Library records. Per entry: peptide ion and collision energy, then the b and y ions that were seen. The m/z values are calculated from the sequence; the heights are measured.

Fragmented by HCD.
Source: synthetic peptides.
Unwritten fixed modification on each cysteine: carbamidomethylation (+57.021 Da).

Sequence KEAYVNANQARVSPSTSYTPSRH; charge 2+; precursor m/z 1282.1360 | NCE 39
(156.077 100) y1|(496.263 50) y4|(329.182 31) b3|(591.314 30) b5|(492.245 30) b4|(1132.538 27) y10|(258.145 23) b2|(1219.570 17) y11|
(705.357 16) b6|(776.394 15) b7|(312.178 15) y2|(597.310 13) y5|(948.453 13) y8|(894.443 12) y16^2|(760.374 10) y6|(847.406 10) y7|
(399.210 8) y3

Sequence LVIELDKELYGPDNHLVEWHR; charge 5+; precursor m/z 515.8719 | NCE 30
(680.331 100) y11^2|(750.703 82) y18^3|(213.160 73) b2|(761.863 54) y12^2|(707.689 52) y17^3|(651.821 51) y10^2|(726.368 50) y5|(175.119 32) y1|
(545.781 27) y8^2|(627.300 27) y4|(434.883 25) y10^3|(882.926 22) y14^2|(453.890 22) y11^3|(839.452 21) y6|(818.405 17) y13^2|(488.759 14) y7^2|
(603.294 12) y9^2

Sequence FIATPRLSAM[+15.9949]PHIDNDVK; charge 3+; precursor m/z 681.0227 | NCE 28
(898.443 100) b16^2|(890.954 81) y16^2|(246.181 67) y2|(147.113 32) y1|(261.160 24) b2|(947.978 15) b17^2|(937.474 13) y8|(1104.587 13) b10|
(469.241 13) y8^2|(947.496 12) y17^2|(703.362 12) y6|(475.251 12) y4|(804.912 11) y14^2|(855.436 6) y15^2|(669.853 6) b12^2|(332.197 5) b3|
(590.278 3) y5|(479.279 3) b9^2

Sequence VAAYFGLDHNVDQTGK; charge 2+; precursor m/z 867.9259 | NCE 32
(242.150 100) b3|(1183.570 77) y11|(171.113 73) b2|(898.438 58) y8|(665.823 57) y12^2|(1330.639 56) y12|(1013.465 43) y9|(305.182 42) y3|
(782.873 41) y14^2|(204.134 32) y2|(747.355 31) y13^2|(761.379 31) y7|(548.267 29) y5|(818.392 25) y15^2|(592.289 25) y11^2|(433.241 23) y4|
(405.213 22) b4|(1302.611 18) b12|(1493.702 17) y13|(647.336 17) y6|(1126.549 17) y10|(147.113 17) y1|(1187.584 11) b11|(1088.516 11) b10|
(1564.739 11) y14|(974.473 7) b9|(1430.670 7) b13|(609.303 6) b6|(552.282 5) b5|(449.723 5) y8^2|(722.387 4) b7|(1588.739 4) b15|
(563.778 4) y10^2|(837.414 4) b8

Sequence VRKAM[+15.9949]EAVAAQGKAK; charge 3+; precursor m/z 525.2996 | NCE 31
(673.399 100) y7|(401.716 77) b7^2|(602.362 55) y6|(451.250 52) b8^2|(772.468 37) y8|(486.768 24) b9^2|(486.777 24) y10^2|(531.325 23) y5|
(403.266 21) y4|(337.203 18) y7^2|(218.150 14) y2|(802.424 12) b7|(366.197 10) b6^2|(386.737 9) y8^2|(301.685 8) y6^2|(522.287 8) b10^2|
(147.113 8) y1|(586.316 7) b11^2|(843.505 7) y9|(678.874 6) b13^2|(901.492 6) b8|(714.393 6) b14^2|(972.530 6) b9|(972.547 6) y10|
(731.387 5) b6|(256.177 5) b2|(346.245 4) y3|(266.166 3) y5^2|(422.256 3) y9^2|(614.827 2) b12^2|(1043.567 2) b10|(455.309 2) b4|
(659.861 2) y13^2|(384.272 2) b3

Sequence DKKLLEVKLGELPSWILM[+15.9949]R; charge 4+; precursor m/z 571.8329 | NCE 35
(435.238 100) y3|(548.323 58) y4|(683.919 43) b12^2|(459.747 23) y7^2|(734.402 20) y5|(322.154 19) y2|(775.961 19) b14^2|(627.377 16) b11^2|
(821.434 14) y6|(826.503 12) b7|(175.119 12) y1|(274.665 11) y4^2|(244.129 10) b2|(598.392 10) b5|(727.435 10) b6|(367.705 8) y5^2|
(869.001 7) b15^2|(218.123 6) y3^2|(456.282 6) b12^3|(488.633 5) b13^3|(534.345 4) b9^2|(918.487 3) y7|(477.803 3) b8^2|(732.445 3) b13^2|
(562.856 3) b10^2|(954.598 2) b8|(517.643 2) b14^3|(1067.682 1) b9|(418.587 1) b11^3|(1253.746 1) b11|(1124.704 1) b10|(925.543 1) b16^2|
(364.221 1) b6^2|(516.289 1) y8^2|(413.755 1) b7^2|(299.700 1) b5^2|(1366.830 1) b12|(579.670 1) b15^3

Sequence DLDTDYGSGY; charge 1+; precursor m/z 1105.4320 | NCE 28
(560.220 100) b5|(546.219 81) y5|(723.283 62) b6|(344.145 57) b3|(445.193 52) b4|(229.118 42) b2|(780.305 36) b7|(762.294 36) y7|
(867.337 31) b8|(326.135 28) y3|(383.156 21) y4|(661.246 17) y6|(239.103 15) y2|(924.358 11) b9|(182.081 10) y1|(877.321 3) y8

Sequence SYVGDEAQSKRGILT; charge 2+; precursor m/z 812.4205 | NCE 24
(752.891 100) b14^2|(687.373 95) y13^2|(251.103 74) b2|(696.349 64) b13^2|(637.839 50) y12^2|(1274.670 39) y12|(551.814 31) y10^2|(973.579 27) y9|
(774.483 25) y7|(350.171 21) b3|(1102.621 20) y10|(902.542 19) y8|(559.356 18) y5|(522.219 13) b5|(611.297 11) b11^2|(1373.738 10) y13|
(768.904 10) y14^2|(651.262 8) b6|(609.328 8) y11^2|(1217.648 7) y11|(722.299 7) b7|(850.358 7) b8|(233.150 5) y2|(937.390 5) b9|
(407.193 5) b4|(639.807 4) b12^2|(1391.691 4) b13|(487.293 3) y9^2|(1065.485 3) b10|(1221.586 3) b11

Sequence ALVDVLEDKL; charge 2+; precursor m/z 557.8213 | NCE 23
(930.514 100) y8|(831.446 75) y7|(185.128 69) b2|(617.350 38) y5|(465.761 25) y8^2|(284.197 20) b3|(504.266 20) y4|(716.419 18) y6|
(498.292 18) b5|(399.224 18) b4|(375.224 9) y3|(611.376 9) b6|(132.102 8) y1|(983.541 8) b9|(492.274 5) b9^2|(522.303 5) y9^2|
(855.446 5) b8|(260.197 5) y2|(740.419 4) b7|(1043.598 2) y9|(358.713 1) y6^2

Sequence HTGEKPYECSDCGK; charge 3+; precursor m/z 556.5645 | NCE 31
(765.814 100) y13^2|(364.165 81) y3|(1115.413 72) y9|(239.114 65) b2|(715.290 61) y12^2|(558.210 57) y9^2|(726.255 45) y6|(855.297 42) y7|
(652.764 41) b11^2|(1018.360 38) y8|(147.113 29) y1|(204.134 19) y2

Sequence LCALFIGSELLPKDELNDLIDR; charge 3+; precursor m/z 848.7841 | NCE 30
(345.159 100) b3|(1327.685 65) y11|(274.122 58) b2|(1044.055 57) y18^2|(913.978 55) y16^2|(1136.115 51) y20^2|(970.520 49) y17^2|(664.346 34) y11^2|
(1100.597 27) y19^2|(458.243 26) b4|(316.174 14) y5^2|(605.312 13) b5|(516.314 12) y4|(175.119 12) y1|(720.888 10) y12^2|(1440.769 9) y12|
(1102.537 8) y9|(718.396 7) b6|(987.511 7) y8|(885.468 7) y15^2|(1216.130 6) y21^2|(777.430 5) y13^2|(1230.632 5) y10|(858.468 5) y7|
(745.384 4) y6|(290.146 3) y2|(841.952 3) y14^2|(1104.576 3) b10|(631.341 3) y5|(403.230 3) y3|(991.492 3) b9|(1553.853 3) y13|
(1128.103 2) b20^2|(615.820 2) y10^2|(1826.949 1) y16|(1071.561 1) b19^2

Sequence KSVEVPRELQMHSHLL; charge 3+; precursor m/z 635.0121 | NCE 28
(887.967 100) y15^2|(844.451 27) y14^2|(829.925 21) b14^2|(132.102 19) y1|(761.396 18) b13^2|(794.917 15) y13^2|(382.245 14) y3|(245.186 12) y2|
(606.336 10) y5|(554.284 9) y9^2|(717.880 8) b12^2|(730.396 7) y12^2